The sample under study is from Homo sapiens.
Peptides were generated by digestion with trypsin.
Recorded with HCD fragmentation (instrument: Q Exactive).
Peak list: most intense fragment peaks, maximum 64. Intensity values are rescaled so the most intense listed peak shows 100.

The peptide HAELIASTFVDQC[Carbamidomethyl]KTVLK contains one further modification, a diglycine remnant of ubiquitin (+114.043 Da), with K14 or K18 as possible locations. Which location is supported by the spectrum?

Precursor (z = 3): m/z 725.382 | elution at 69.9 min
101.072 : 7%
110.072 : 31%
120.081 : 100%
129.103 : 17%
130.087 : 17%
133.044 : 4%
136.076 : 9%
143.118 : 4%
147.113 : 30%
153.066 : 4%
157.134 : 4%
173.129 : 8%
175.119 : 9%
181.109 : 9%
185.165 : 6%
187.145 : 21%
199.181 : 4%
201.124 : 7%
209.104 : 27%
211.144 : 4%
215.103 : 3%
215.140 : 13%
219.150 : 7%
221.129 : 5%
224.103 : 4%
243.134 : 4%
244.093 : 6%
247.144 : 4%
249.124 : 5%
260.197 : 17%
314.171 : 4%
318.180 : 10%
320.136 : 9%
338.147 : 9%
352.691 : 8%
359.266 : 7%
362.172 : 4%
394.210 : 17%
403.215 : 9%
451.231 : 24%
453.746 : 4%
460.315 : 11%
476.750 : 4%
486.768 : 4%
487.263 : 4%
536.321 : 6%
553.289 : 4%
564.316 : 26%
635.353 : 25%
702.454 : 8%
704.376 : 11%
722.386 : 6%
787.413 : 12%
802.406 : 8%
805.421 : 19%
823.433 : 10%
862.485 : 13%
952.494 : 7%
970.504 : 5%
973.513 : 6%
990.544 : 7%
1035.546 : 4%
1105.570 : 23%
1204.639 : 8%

It sits on K14: HAELIASTFVDQC[Carbamidomethyl]K[GG]TVLK. Checked against y1 at 147.113, y2 at 260.197 and y4 at 460.315: K14 fits, no fit for K18.

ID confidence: 99%
Fragment matches: 101.07: imm Q | 110.07: imm H | 120.08: imm F | 129.10: y1-H2O | 130.09: y1-NH3 | 133.04: imm C(cam) | 147.11: y1 | 173.13: internal TV-CO | 181.11: a2 | 201.12: internal TV | 209.10: b2 | 215.10: internal VD | 215.14: internal EL-CO | 219.15: internal FV-CO | 221.13: internal TF-CO | 243.13: internal EL | 244.09: internal DQ | 247.14: internal FV | 249.12: internal TF | 260.20: y2 | 314.17: internal AEL | 318.18: b6++ | 320.14: b3-H2O | 338.15: b3 | 352.69: b7-H2O++ | 359.27: y3 | 362.17: internal FVD | 403.22: b8-H2O++ | 451.23: b4 | 460.32: y4 | 476.75: b9-H2O++ | 486.77: y7-H2O++ | 487.26: y7-NH3++ | 536.32: a5 | 553.29: y8++ | 564.32: b5 | 635.35: b6 | 702.45: y5 | 704.38: b7-H2O | 722.39: b7 | 805.42: b8-H2O | 823.43: b8 | 862.49: y6 | 952.49: b9-H2O | 970.50: b9 | 973.51: y7-NH3 | 990.54: y7 | 1105.57: y8 | 1204.64: y9